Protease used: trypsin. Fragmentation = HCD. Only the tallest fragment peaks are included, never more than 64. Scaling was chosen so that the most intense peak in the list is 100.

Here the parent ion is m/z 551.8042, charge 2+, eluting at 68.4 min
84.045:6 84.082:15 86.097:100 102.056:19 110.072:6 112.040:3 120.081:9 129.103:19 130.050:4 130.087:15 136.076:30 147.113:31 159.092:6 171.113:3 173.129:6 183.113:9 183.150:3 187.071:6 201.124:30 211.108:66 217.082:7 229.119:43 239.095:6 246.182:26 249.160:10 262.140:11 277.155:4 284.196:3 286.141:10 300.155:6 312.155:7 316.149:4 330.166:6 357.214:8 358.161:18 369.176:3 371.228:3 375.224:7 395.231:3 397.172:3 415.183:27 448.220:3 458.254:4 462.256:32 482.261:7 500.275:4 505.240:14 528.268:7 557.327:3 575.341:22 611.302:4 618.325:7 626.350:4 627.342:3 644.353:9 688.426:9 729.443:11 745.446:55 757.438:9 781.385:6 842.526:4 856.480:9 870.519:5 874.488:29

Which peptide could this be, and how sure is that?
(+42.01)-SVEGLLSEVK
Conf.: high, 99%
Other candidates: none in contention

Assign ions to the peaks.
147.113 (y1), 246.182 (y2), 375.224 (y3), 462.256 (y4), 575.341 (y5), 688.426 (y6), 745.446 (y7), 874.488 (y8), 130.050 (b1), 229.119 (b2), 358.161 (b3), 415.183 (b4), 528.268 (b5), 129.103 (y1-H2O), 130.087 (y1-NH3), 357.214 (y3-H2O), 557.327 (y5-H2O), 856.480 (y8-H2O), 211.108 (b2-H2O), 397.172 (b4-H2O), 102.056 (a1), 201.124 (a2), 330.166 (a3), 500.275 (a5), 171.113 (int(GL)), 187.071 (int(EG)), 217.082 (int(SE)), 284.196 (int(GLL)), 286.141 (int(VEG)), 300.155 (int(EGL)), 316.149 (int(SEV)), 371.228 (int(GLLS)), 84.045 (imm(E-H2O)), 84.082 (imm(K-NH3)), 86.097 (imm(L/I))
Probable second peptide in the scan: RPFGVSLLYIGWDK (3+), giving 262.140 (y2), 448.220 (y3), 458.254 (b4), 505.240 (y4), 618.325 (y5), 644.353 (b6), 757.438 (b7), 781.385 (y6), 870.519 (b8)